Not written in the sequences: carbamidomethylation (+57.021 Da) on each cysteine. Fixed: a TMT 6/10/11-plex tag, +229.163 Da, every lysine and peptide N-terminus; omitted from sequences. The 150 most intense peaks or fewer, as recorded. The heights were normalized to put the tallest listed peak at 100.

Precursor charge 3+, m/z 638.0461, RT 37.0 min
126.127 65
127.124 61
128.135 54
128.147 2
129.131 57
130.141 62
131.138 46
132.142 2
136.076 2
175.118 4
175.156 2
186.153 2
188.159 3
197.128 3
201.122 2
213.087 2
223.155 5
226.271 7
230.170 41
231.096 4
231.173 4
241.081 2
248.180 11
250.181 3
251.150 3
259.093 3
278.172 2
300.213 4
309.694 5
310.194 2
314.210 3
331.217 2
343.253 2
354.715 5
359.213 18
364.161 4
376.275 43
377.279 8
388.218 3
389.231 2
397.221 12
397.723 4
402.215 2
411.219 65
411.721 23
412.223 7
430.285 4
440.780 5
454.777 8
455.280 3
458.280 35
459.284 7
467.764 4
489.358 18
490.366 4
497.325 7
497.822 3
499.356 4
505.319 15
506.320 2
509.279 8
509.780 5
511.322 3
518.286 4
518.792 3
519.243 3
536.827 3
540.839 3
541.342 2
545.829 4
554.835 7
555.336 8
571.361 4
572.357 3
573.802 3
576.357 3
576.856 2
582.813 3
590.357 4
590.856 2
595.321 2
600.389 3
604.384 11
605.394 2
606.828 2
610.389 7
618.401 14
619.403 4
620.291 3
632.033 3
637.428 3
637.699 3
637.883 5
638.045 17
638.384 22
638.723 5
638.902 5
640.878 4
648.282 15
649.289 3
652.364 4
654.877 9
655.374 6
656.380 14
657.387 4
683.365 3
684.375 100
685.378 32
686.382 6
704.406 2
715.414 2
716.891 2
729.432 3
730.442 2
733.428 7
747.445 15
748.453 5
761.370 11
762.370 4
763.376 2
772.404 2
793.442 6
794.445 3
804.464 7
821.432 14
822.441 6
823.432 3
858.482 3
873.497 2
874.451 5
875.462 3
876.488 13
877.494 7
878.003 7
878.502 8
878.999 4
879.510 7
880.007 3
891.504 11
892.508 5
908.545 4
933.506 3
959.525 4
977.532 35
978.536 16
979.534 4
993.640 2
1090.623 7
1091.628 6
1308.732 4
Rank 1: LRQPPSISAEVEK [firm]
Modifications: only the fixed ones | Explained intensity: 44% | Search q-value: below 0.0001 | Protein: Dystonin (DST, Q03001) | Measured neutral mass: 1911.116 Da | Residues whose order the peaks leave open: P4-S6
Assignments: reporter ion 126.127, reporter ion 127.124, reporter ion 128.135, reporter ion 129.131, reporter ion 130.141, reporter ion 131.138, reporter ion isotope 132.142, intact tag 230.170, intact tag isotope 231.173, b2²⁺ 250.181, b3²⁺ 314.210, b1 343.253, y1 376.275, y1 isotope 377.279, b6²⁺ 454.777, b6²⁺ isotope 455.280, b2 499.356, y2 505.319, y2 isotope 506.320, b7²⁺ 511.322, b8-H2O²⁺ 545.829, b8²⁺ 554.835, b8²⁺ isotope 555.336, b9²⁺ 590.357, b9²⁺ isotope 590.856, y3 604.384, b3-NH3 610.389, precursor-H2O³⁺ 632.033, precursor³⁺ 638.045, precursor³⁺ isotope 638.384, precursor³⁺ 2nd isotope 638.723, b10²⁺ 654.877, b10²⁺ isotope 655.374, b11²⁺ 704.406, y4-H2O 715.414, y4 733.428, y5 804.464, y6-H2O 873.497, y6 891.504, y6 isotope 892.508, b6 908.545, b10 1308.732

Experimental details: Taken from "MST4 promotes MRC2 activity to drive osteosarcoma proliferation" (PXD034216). Biological source: Homo sapiens. Digestion: trypsin. MS2 spectra: HCD, acquired on Orbitrap Fusion.